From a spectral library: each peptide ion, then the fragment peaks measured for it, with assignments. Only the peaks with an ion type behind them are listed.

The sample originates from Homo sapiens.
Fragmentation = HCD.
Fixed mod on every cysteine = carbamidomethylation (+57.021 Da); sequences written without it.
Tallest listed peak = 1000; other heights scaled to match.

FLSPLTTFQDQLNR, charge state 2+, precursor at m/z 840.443
120.081 / 282 Imm-F, 157.097 / 167 internal SP-CO, 175.108 / 26 internal TT-CO, 175.119 / 163 y1, 183.149 / 470 internal PL-CO, 185.092 / 227 internal SP, 197.129 / 26 internal LT-H2O, 201.124 / 66 internal LS, 203.103 / 33 internal TT, 211.144 / 278 internal PL
215.139 / 44 internal LT, 233.165 / 766 a2, 261.160 / 438 b2, 272.136 / 38 y2-NH3, 276.135 / 27 internal FQ, 280.166 / 151 internal LSP-H2O, 289.162 / 73 y2, 294.181 / 101 internal PLT-H2O, 298.176 / 141 internal LSP, 312.192 / 153 internal PLT
330.182 / 32 b3-H2O, 348.192 / 132 b3, 399.224 / 62 internal SPLT, 402.246 / 57 y3, 413.241 / 28 internal PLTT, 427.236 / 30 b4-H2O, 445.246 / 39 b4, 513.280 / 36 y4-NH3, 530.305 / 418 y4, 628.312 / 38 y5-NH3
645.332 / 188 y5, 657.845 / 119 y11-H2O++, 666.848 / 105 y11++, 688.367 / 32 internal PLTTFQ, 701.366 / 78 y12-H2O++, 710.369 / 33 y12++, 756.364 / 67 y6-NH3, 773.390 / 327 y6, 920.458 / 556 y7, 1003.488 / 116 y8-H2O
1021.507 / 771 y8, 1104.537 / 66 y9-H2O, 1105.537 / 66 y9-NH3, 1122.554 / 1000 y9, 1235.638 / 272 y10, 1332.691 / 646 y11, 1419.722 / 451 y12
Probability correct: 99%